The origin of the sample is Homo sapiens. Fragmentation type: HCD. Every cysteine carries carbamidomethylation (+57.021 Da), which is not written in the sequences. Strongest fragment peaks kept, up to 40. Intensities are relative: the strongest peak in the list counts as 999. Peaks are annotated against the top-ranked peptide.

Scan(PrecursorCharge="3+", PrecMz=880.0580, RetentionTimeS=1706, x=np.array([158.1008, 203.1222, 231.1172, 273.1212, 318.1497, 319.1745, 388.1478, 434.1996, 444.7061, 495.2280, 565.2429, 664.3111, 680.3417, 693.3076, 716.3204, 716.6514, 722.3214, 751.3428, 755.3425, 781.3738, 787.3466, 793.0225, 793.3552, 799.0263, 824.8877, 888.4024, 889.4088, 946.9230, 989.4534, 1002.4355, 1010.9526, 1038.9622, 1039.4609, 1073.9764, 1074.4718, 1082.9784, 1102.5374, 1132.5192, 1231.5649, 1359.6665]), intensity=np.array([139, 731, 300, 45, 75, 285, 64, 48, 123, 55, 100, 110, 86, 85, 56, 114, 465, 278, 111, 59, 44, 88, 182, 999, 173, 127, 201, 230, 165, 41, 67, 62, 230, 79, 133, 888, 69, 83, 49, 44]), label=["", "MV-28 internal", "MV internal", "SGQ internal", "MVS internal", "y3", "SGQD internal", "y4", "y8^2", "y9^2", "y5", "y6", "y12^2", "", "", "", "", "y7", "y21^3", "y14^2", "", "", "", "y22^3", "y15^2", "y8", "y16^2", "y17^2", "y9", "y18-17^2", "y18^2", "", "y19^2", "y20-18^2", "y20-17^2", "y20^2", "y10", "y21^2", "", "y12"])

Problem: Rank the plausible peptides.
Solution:
  SRMVSGQDESSDKEITHSVMDSGR (0.90)